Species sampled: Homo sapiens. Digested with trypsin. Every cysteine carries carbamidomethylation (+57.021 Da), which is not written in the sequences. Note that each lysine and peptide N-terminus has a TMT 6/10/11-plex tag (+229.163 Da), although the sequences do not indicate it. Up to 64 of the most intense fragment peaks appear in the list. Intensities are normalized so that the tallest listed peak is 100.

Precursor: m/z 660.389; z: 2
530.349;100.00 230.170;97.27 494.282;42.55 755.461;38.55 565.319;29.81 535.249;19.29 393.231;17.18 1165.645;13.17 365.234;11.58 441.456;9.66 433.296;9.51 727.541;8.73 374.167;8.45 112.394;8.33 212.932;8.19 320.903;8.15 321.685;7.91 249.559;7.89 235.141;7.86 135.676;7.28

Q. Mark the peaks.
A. 433.30 y2 +GK, 530.35 y3 +P, 755.46 y5 +PQ, 393.23 b1 +Y, 494.28 b2 +T, 565.32 b3 +A, 365.23 a1, 230.17 tag ion

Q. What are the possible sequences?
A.
1) YTAPQPGK: confident, 99%

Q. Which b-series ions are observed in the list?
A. b1, b2 and b3.

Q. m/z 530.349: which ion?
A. m/z: 530.349 | Ion: y3 | Description: the last 3 residues (PGK), charge 1+